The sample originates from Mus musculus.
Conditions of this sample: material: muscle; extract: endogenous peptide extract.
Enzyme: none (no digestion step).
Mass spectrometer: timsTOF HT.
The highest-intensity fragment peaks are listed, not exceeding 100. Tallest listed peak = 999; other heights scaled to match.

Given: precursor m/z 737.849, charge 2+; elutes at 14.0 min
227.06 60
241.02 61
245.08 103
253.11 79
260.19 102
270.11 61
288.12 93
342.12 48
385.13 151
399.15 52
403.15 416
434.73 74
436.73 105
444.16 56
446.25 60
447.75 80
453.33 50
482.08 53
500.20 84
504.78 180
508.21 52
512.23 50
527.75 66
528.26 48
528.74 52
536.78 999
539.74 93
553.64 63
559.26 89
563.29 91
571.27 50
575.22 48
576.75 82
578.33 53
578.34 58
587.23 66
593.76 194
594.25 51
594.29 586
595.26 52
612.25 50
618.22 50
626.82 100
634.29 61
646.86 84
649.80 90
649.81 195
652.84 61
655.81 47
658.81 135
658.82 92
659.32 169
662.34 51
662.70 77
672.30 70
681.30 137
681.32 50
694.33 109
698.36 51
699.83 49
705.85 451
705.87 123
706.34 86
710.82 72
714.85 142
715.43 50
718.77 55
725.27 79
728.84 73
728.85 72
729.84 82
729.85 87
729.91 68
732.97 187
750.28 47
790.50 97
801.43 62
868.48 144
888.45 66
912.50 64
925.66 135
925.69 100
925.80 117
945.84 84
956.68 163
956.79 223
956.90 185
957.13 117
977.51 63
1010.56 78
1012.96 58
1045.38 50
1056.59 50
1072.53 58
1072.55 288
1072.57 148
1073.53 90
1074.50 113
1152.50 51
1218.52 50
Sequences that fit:
1. SAEDPSSSHM(+15.99)GIKI (secure, 99%)
PTMs: oxidation on M10
Molecular formula: C60H99N17O24S
Matched intensity: 39%
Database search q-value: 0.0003
Organism: Mus musculus
Neutral mass: 1473.683 Da
Interpreted peaks:
m/z 260.19: y2+
m/z 270.11: b3-H2O+
m/z 288.12: b3+
m/z 342.12: internal-HM(+15.99)G
m/z 385.13: b4-H2O+
m/z 403.15: b4+
m/z 500.20: b5+
m/z 504.78: y10-CH4SO++
m/z 528.26: y10-NH3++
m/z 536.78: y10++
m/z 587.23: b6+
m/z 594.29: y11++
m/z 649.80: y12-H2O++
m/z 658.81: y12++
m/z 672.30: b13++
m/z 694.33: y13++
m/z 705.85: prec-CH4SO++
m/z 728.84: prec-H2O++
m/z 801.43: y7+
m/z 888.45: y8+
m/z 1045.38: b10+
m/z 1072.55: y10+